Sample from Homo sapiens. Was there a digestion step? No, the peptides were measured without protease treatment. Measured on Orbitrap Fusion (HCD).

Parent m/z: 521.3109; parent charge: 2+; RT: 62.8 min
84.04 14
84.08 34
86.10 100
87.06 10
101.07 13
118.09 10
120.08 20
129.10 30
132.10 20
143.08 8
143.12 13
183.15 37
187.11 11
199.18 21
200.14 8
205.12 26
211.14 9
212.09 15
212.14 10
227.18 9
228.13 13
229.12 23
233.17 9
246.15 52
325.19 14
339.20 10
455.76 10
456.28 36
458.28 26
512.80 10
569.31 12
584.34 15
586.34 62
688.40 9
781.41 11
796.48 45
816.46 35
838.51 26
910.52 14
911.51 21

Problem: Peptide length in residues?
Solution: The peptide has 9 residues.

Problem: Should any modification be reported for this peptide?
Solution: No, nothing to report.

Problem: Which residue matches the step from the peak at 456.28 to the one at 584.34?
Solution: Gap 128.06: glutamine (Q), residue mass 128.06.

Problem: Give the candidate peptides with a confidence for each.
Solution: KVMVQPINL, probability 0.99

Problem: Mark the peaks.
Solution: 86.10 is L/I immonium, 586.34 is b5, 246.15 is y2, 796.48 is b7, 456.28 is y4, 84.08 is K-NH3 immonium, 458.28 is b4, 229.12 is y2-NH3, 132.10 is y1, 584.34 is y5, 910.52 is b8, 325.19 is internal VQP, 84.04 is Q-NH3 immonium, 228.13 is y2-H2O, 101.07 is Q immonium, 569.31 is b5-NH3, 455.76 is b8++, 87.06 is N immonium, 339.20 is internal QPI, 211.14 is b2-NH3